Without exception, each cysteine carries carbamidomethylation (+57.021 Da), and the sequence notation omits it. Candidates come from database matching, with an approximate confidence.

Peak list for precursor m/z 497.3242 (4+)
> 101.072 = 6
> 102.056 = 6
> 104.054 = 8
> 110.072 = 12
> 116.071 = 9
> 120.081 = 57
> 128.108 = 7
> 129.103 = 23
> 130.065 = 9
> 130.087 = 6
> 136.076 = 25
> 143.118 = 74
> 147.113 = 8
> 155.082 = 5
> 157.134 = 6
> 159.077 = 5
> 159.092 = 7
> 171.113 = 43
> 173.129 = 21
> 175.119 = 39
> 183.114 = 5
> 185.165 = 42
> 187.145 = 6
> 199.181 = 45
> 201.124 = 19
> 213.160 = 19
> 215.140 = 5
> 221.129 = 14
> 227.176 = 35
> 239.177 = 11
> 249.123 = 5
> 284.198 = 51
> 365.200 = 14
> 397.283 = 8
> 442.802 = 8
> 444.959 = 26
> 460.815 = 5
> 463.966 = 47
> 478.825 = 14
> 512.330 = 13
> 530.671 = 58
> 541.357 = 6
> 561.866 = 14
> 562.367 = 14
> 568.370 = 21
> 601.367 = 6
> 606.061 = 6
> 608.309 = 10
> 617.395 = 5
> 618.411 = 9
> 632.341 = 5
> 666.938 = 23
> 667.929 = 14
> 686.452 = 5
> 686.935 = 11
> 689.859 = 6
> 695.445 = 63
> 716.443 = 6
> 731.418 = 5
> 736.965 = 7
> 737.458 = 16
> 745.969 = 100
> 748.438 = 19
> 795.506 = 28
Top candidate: GLLLVTGPLVLNRVPLRR
Confidence: 99%
Mods: none | Monoisotopic mass: 1985.2626 Da | Error: +2.6 ppm | Explained intensity: 71% | Neutral mass: 1985.268 Da | Residues whose order the peaks leave open: G1-L2, L11-V14, P15-R17
Marked peaks: 745.969 is y13(2+); 143.118 is a2; 695.445 is y12(2+); 530.671 is y14(3+); 284.198 is b3; 463.966 is y12(3+); 199.181 is int(LL-CO); 171.113 is b2; 185.165 is int(LV-CO); 175.119 is y1; 227.176 is int(LL); 795.506 is y14(2+); 444.959 is y11(3+); 666.938 is y11(2+); 568.370 is y15(3+); 173.129 is int(VT-CO); 213.160 is int(LV); 201.124 is int(VT); 737.458 is y13-NH3(2+); 562.367 is y9(2+) 13C; 561.866 is y9(2+); 512.330 is y8(2+); 686.935 is y12-NH3(2+); 618.411 is y10(2+); 397.283 is b4; 736.965 is y13-H2O(2+); 606.061 is y16(3+); 541.357 is y4; 159.077 is int(TG); 183.114 is int(VT-H2O); 155.082 is int(GP)

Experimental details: The sample material stems from Homo sapiens. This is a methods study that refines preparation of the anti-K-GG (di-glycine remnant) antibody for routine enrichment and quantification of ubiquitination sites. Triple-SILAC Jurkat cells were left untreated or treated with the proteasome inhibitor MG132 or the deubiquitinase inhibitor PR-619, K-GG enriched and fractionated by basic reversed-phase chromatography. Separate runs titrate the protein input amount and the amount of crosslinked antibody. Sample conditions: extract: K-GG peptide immunoprecipitation. Fragmentation | HCD.